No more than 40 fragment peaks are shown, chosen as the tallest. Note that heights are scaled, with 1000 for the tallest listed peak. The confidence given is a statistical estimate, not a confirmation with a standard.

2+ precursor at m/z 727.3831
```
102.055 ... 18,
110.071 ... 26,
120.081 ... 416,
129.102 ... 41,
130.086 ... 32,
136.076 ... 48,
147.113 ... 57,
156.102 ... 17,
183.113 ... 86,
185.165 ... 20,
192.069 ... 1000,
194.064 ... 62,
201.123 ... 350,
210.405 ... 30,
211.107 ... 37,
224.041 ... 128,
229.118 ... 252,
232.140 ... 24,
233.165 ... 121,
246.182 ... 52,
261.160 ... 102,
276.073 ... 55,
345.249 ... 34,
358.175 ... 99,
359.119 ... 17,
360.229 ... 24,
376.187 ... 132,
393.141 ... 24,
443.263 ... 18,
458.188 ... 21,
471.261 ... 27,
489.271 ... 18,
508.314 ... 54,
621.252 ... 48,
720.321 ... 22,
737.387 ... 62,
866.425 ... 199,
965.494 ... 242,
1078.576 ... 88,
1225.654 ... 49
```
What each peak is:
y(1) +K: 147.113
y(2) +V: 246.182
y(3) +V: 345.249
y(4) +Y: 508.314
y(6) +ND: 737.387
y(7) +E: 866.425
y(8) +V: 965.494
y(9) +L: 1078.576
y(10) +F: 1225.654
b(2) +EV: 229.118
b(3) +F: 376.187
b(4) +L: 489.271
y(1)-H2O: 129.102
y(1)-NH3: 130.086
b(2)-H2O: 211.107
b(3)-H2O: 358.175
b(4)-H2O: 471.261
a(1): 102.055
a(2): 201.123
int FL-CO: 233.165
int FL: 261.160
int END: 359.119
int VFL: 360.229
int NDY: 393.141
int VEND: 458.188
imm. F: 120.081
imm. Y: 136.076
Suggested sequence: EVFLVENDYVVK
Estimated probability: 99%
Mods: none | Molecular formula: C68H104N14O21 | Error: +1.1 ppm | Intensity explained: 63% | Bonds covered: 9 of 11 | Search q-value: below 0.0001 | Protein: SPbeta prophage-derived uncharacterized protein YopR (yopR, O34558) | Protein positions: 207-218 | Organism: Bacillus subtilis | Residues the ladder does not order: E1-V2, N7-D8

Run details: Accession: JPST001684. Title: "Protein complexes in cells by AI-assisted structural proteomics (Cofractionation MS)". Species: Bacillus subtilis subsp. subtilis str. 168. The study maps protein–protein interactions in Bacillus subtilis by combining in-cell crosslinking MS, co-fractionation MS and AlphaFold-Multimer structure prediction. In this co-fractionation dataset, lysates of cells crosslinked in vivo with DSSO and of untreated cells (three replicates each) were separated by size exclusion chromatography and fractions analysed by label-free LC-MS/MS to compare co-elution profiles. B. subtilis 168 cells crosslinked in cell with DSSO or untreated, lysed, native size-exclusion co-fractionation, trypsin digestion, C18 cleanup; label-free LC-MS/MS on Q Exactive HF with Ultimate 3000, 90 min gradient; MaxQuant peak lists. The sample: strain: 168. Cleaved with trypsin.